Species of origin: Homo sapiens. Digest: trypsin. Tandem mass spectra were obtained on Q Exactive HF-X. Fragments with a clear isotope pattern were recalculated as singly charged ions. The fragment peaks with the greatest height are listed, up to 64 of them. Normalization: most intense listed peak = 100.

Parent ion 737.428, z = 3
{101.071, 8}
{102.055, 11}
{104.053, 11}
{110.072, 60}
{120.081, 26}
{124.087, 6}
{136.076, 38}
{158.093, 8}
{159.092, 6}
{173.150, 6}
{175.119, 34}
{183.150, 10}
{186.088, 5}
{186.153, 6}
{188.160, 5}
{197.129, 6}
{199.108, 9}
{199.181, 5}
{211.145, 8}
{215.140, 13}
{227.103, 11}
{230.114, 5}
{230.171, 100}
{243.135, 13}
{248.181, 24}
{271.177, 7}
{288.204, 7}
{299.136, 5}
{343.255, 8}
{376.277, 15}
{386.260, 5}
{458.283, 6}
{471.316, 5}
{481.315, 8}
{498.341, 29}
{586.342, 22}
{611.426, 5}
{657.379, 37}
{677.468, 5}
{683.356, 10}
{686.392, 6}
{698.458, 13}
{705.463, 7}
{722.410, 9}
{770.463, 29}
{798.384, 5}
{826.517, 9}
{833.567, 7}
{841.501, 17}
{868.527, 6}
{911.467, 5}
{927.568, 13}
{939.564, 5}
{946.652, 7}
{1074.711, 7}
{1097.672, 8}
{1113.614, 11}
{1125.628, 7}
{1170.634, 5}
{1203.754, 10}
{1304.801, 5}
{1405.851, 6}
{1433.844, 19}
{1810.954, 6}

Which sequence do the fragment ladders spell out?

Precursor m/z 737.428 at 3+ works out to 2209.262 Da neutral mass.

y ladder, read from the C-terminal end, beginning with water plus a proton (19.018):
y1 175.119: +156.101 = R
y2 288.204: +113.085 = L/I
y4 498.341: +210.137 = possibly L/I + P
y5 611.426: +113.085 = L/I
y6 698.458: +87.032 = S
y7 826.517: +128.059 = Q
y8 927.568: +101.051 = T
y10 1097.672: +170.104 = possibly A + V, or G + L/I
Remaining mass between the last y ion and MH+: 1112.60 = a stretch of undetermined residues

Reading from the N-terminal end, the b series starts at a proton (1.007):
b1 343.255: +342.248 = L/I with the terminal +229.16
b2 471.316: +128.061 = Q
b3 586.342: +115.026 = D
b4 657.379: +71.037 = A
b5 770.463: +113.084 = L/I
b6 841.501: +71.038 = A
b? 1113.614: +272.113 = a stretch of undetermined residues
b? 1170.634: +57.020 = G

b 1170.634 plus y 927.568 differs from the neutral mass plus two protons by 113.07 = L/I

Combined: [+229.1629]-LQDALA[272.113]GLTQSL[210.137]LR. These steps give only the mass of each gap. L stands for leucine or isoleucine, which have the same mass.

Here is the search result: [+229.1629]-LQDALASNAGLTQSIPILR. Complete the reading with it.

272.113 Da is SNA, whose residues add up to 272.112.
210.137 Da is PI, whose residues add up to 210.137.
Calculated mass 2209.263 Da; observed 2209.262 Da.

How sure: confident
Peaks accounted for: 175.119 = y1; 288.204 = y2; 498.341 = y4; 611.426 = y5; 698.458 = y6; 826.517 = y7; 927.568 = y8; 1097.672 = y10; 343.255 = b1; 471.316 = b2; 586.342 = b3; 657.379 = b4; 770.463 = b5; 841.501 = b6; 1113.614 = b9; 1170.634 = b10; 158.093 = y1-NH3; 271.177 = y2-NH3; 481.315 = y4-NH3; 101.071 = imm. Q; 230.171 = intact tag